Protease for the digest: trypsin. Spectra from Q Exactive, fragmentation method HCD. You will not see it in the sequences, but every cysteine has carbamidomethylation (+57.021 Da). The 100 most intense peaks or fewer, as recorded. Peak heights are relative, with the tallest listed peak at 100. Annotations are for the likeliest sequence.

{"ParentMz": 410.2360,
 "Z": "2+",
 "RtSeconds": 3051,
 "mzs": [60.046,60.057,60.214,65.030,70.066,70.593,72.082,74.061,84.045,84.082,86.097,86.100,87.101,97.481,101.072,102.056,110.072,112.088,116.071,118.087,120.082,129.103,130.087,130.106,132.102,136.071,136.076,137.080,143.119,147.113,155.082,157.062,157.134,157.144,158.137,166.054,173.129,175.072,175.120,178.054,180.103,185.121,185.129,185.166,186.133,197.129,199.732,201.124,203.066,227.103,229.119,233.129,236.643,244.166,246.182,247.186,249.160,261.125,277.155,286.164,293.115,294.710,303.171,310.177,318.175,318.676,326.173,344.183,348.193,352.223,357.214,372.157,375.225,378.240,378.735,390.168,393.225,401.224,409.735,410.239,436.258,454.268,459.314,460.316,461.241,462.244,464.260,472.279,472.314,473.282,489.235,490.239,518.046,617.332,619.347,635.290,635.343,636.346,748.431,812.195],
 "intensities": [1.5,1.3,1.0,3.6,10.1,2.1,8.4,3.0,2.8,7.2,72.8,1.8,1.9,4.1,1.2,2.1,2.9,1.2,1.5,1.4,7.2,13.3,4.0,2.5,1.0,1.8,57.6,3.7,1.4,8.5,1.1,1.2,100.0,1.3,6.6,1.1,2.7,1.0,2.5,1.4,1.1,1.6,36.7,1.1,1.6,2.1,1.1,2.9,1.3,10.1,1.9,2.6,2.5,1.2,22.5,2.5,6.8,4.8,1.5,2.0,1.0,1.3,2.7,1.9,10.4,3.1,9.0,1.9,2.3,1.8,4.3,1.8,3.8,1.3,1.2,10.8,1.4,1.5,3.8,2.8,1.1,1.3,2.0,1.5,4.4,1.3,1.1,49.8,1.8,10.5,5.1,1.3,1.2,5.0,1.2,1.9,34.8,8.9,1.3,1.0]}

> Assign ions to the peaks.
147.11: y1 +K
246.18: y2 +V
375.23: y3 +E
472.28: y4 +P
236.64: y4^2
635.34: y5 +Y
318.18: y5^2
748.43: y6 +L
185.13: b2 +AL
348.19: b3 +Y
129.10: y1-H2O
130.09: y1-NH3
357.21: y3-H2O
454.27: y4-H2O
617.33: y5-H2O
157.13: a2
410.24: precursor^2
201.12: internal-EV-CO
227.10: internal-PE
229.12: internal-EV
233.13: internal-YP-CO
249.16: internal-LY-CO
261.13: internal-YP
277.16: internal-LY
326.17: internal-PEV
372.16: internal-YPE-H2O
390.17: internal-YPE
489.24: internal-YPEV
70.07: immonium P
72.08: immonium V
84.05: immonium E-H2O
84.08: immonium K-NH3
86.10: immonium L/I
102.06: immonium E
136.08: immonium Y
87.10: immonium L/I 13C
130.11: y1-H2O 13C
137.08: immonium Y 13C
158.14: a2 13C
186.13: b2 13C
247.19: y2 13C
318.68: y5^2 13C
473.28: y4 13C
490.24: internal-YPEV 13C
636.35: y5 13C

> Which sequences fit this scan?
ALYPEVK
Match probability: 99%

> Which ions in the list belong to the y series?
y1, y2, y3, y4, y5 and y6.

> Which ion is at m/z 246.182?
m/z 246.182 represents y2, namely the last 2 residues (VK), charge 1+.

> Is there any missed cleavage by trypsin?
It has none.

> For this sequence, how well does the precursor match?
The expected m/z is 410.2342, making the error +4.4 ppm.